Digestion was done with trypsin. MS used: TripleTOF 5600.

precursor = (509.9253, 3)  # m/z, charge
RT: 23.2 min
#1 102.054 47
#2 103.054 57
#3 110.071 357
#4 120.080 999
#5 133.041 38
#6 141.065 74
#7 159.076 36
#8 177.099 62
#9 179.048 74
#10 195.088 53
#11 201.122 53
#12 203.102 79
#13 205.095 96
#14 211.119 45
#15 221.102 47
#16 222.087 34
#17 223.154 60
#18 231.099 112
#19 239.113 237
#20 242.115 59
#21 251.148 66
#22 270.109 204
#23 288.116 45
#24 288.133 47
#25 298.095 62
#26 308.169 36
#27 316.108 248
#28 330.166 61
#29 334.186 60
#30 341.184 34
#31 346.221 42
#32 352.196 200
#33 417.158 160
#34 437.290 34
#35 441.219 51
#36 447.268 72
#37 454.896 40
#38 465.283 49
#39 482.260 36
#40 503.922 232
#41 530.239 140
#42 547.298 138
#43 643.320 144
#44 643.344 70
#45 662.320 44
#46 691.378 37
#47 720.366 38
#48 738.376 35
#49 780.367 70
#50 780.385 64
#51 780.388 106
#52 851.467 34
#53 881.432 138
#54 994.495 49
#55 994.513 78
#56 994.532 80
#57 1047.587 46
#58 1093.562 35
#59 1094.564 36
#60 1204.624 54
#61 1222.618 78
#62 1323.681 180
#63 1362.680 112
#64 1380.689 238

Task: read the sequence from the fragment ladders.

Precursor (3+) at m/z 509.9253: neutral mass 1526.754 Da.

For the y series, read from the C-terminus and start from water plus a proton (19.018):
y1 179.048: +160.030 = C(+57.02)
y2 316.108: +137.060 = H
y3 417.158: +101.050 = T
y4 530.239: +113.081 = L/I
y5 643.320: +113.081 = L/I
y6 780.385: +137.065 = H
y7 881.432: +101.047 = T
y8 994.513: +113.081 = L/I
y9 1093.562: +99.049 = V
y10 1222.618: +129.056 = E
y11 1323.681: +101.063 = T
y12 1380.689: +57.008 = G
Taking the last y ion from MH+ leaves 147.07 = F

Result: FGTEVLTHLLTHC(+57.02), 1526.755 Da (calculated). Caveat: nothing in these steps tells L from I.

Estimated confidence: very high
Fragment assignments: Imm-E = 102.054, Imm-H = 110.071, Imm-F = 120.080, Imm-C(cam) = 133.041, internal GT-H2O = 141.065, internal GT = 159.076, a2 = 177.099, y1 = 179.048, internal TE-CO = 203.102, b2 = 205.095, internal TH-CO = 211.119, internal TH-H2O = 221.102, internal HL-CO = 223.154, internal TE = 231.099, internal TH = 239.113, internal HL = 251.148, internal GTE-H2O = 270.109, internal GTE = 288.116, b3-H2O = 288.133, y2-H2O = 298.095, y2 = 316.108, internal TEV = 330.166, internal LTH-H2O = 334.186, internal LTH = 352.196, y3 = 417.158, y7 2+ = 441.219, internal LTHL = 465.283, prec-H2O 3+ = 503.922, y4 = 530.239, y9 2+ = 547.298, y5 = 643.320, y6 = 780.385, y7 = 881.432, y8 = 994.513, y9 = 1093.562, y9 isotope = 1094.564, y10-H2O = 1204.624, y10 = 1222.618, y11 = 1323.681, y12-H2O = 1362.680, y12 = 1380.689